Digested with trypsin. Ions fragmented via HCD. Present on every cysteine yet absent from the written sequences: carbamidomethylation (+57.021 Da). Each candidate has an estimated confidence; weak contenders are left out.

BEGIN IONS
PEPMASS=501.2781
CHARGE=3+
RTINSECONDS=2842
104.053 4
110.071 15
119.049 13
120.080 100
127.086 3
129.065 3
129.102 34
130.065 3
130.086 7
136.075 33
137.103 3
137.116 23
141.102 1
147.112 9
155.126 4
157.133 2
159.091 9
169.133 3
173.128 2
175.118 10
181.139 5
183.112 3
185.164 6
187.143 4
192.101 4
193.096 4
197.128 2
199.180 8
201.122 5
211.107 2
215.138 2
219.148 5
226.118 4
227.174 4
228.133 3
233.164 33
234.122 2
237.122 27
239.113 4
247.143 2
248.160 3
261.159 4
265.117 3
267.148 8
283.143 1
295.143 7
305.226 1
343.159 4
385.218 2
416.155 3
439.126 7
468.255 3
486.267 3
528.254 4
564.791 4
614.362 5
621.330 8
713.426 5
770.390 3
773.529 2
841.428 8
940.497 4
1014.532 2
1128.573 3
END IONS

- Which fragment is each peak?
  147.112 = y1, 248.160 = y2, 385.218 = y3, 486.267 = y4, 614.362 = y5, 713.426 = y6, 1014.532 = y8, 1128.573 = y9, 564.791 = y9++, 621.330 = y10++, 261.159 = b2, 129.102 = y1-H2O, 130.086 = y1-NH3, 468.255 = y4-H2O, 233.164 = a2, 199.180 = II-CO internal, 227.174 = II internal, 228.133 = IN internal, 239.113 = TH internal, 343.159 = IND internal, 416.155 = NDW internal, 110.071 = immonium H, 120.080 = immonium F, 159.091 = immonium W

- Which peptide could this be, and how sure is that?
  * FIINDWVKTHTK - 99%

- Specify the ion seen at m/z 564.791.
  The annotation at m/z 564.791 is y9++, which stands for the last 9 residues (NDWVKTHTK), charge 2+.